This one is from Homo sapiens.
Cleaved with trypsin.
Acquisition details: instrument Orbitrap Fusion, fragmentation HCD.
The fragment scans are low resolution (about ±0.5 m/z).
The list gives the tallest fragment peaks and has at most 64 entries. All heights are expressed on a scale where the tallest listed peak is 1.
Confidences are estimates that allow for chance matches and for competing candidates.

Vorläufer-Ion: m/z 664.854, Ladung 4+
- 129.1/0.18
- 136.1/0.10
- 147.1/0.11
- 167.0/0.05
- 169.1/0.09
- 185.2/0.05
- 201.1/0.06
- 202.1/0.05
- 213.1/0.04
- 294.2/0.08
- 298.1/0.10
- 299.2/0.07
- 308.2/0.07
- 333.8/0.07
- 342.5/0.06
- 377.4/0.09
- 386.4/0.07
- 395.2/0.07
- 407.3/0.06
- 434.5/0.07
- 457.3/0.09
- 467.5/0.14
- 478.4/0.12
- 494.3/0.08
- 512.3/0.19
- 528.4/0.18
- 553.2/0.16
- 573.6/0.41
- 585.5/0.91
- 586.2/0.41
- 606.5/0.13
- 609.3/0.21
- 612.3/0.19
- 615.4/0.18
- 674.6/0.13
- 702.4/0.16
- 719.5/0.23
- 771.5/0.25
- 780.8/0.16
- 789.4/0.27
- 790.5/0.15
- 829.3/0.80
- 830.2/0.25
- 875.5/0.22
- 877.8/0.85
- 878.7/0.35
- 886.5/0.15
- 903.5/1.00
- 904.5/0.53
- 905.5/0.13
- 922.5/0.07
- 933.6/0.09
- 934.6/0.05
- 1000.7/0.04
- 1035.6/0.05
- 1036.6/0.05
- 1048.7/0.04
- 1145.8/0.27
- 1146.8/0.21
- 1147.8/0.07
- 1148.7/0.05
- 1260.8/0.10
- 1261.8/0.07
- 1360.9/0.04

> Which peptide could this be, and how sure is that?
RVNSASSSNPPAEVDPDTILKALFK
Reliability: 99%
Other candidates: none found

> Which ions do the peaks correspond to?
147.1 (y(1)) | 294.2 (y(2)) | 407.3 (y(3)) | 478.4 (y(4)) | 606.5 (y(5)) | 719.5 (y(6)) | 933.6 (y(8)) | 467.5 (y(8)²⁺) | 1048.7 (y(9)) | 1145.8 (y(10)) | 573.6 (y(10)²⁺) | 1260.8 (y(11)) | 780.8 (y(14)²⁺) | 829.3 (y(15)²⁺) | 553.2 (y(15)³⁺) | 877.8 (y(16)²⁺) | 457.3 (b(4)) | 528.4 (b(5)) | 615.4 (b(6)) | 308.2 (b(6)²⁺) | 702.4 (b(7)) | 789.4 (b(8)) | 395.2 (b(8)²⁺) | 903.5 (b(9)) | 1000.7 (b(10)) | 886.5 (b(9)-NH3) | 875.5 (a(9)) | 129.1 (a(1) or y(1)-H2O) | 771.5 (b(8)-H2O or y(14)-H2O²⁺) | 790.5 (b(8) iso1) | 904.5 (b(9) iso1) | 1146.8 (y(10) iso1) | 1261.8 (y(11) iso1)

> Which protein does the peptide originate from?
Polymerase delta-interacting protein 3 (POLDIP3, Q9BY77), residues 380 to 404.

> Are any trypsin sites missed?
No cut occurred after R1 and K21, so the count is 2.